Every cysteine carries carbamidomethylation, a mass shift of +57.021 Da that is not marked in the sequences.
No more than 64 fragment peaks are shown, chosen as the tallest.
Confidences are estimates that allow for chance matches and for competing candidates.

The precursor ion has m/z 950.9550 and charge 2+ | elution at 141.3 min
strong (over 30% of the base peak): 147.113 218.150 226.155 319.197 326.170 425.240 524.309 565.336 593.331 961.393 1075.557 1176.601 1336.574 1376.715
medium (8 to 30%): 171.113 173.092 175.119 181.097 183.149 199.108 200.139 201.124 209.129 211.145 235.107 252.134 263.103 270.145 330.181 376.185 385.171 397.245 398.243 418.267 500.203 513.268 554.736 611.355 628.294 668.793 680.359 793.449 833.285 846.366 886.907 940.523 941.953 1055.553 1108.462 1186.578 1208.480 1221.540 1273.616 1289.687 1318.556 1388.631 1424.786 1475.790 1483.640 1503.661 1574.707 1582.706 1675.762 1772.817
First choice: KPTADDSMDFLDFVTAK [confident]
Mods: none
Molecular formula: C84H129N19O29S
Calculated mass: 1899.8924 Da
Precursor error: +1.6 ppm
Intensity explained: 66%
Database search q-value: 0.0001
From protein: Nucleolar protein 16 (CELE_F49E2.5, A0A4V0IKJ7)
Species: Caenorhabditis elegans
Observed mass: 1899.895 Da
Stretches of unproven order: none
Ion assignments: 147.113 -> y1, 171.113 -> int PT-CO, 173.092 -> int TA, 181.097 -> int PT-H2O, 199.108 -> int PT, 200.139 -> y2-H2O, 201.124 -> y2-NH3, 209.129 -> b2-NH3, 218.150 -> y2, 226.155 -> b2, 235.107 -> int DF-CO, 252.134 -> int PTA-H2O, 263.103 -> int DF, 270.145 -> int PTA, 319.197 -> y3, 376.185 -> int DFL, 385.171 -> int PTAD, 398.243 -> b4, 418.267 -> y4, 500.203 -> int PTADD, 513.268 -> b5, 554.736 -> b10^2, 565.336 -> y5, 628.294 -> b6, 668.793 -> b12^2, 680.359 -> y6, 793.449 -> y7, 846.366 -> b8, 886.907 -> y16^2, 940.523 -> y8, 941.953 -> prec-H2O^2, 961.393 -> b9, 1055.553 -> y9, 1108.462 -> b10, 1186.578 -> y10, 1221.540 -> b11, 1273.616 -> y11, 1318.556 -> b12-H2O, 1336.574 -> b12, 1388.631 -> y12, 1483.640 -> b13, 1503.661 -> y13, 1574.707 -> y14, 1582.706 -> b14, 1675.762 -> y15, 1772.817 -> y16

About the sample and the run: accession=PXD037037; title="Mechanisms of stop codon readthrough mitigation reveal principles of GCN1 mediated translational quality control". The study covers Caenorhabditis elegans and Homo sapiens. Digested with trypsin. Acquisition: HCD on Q Exactive HF.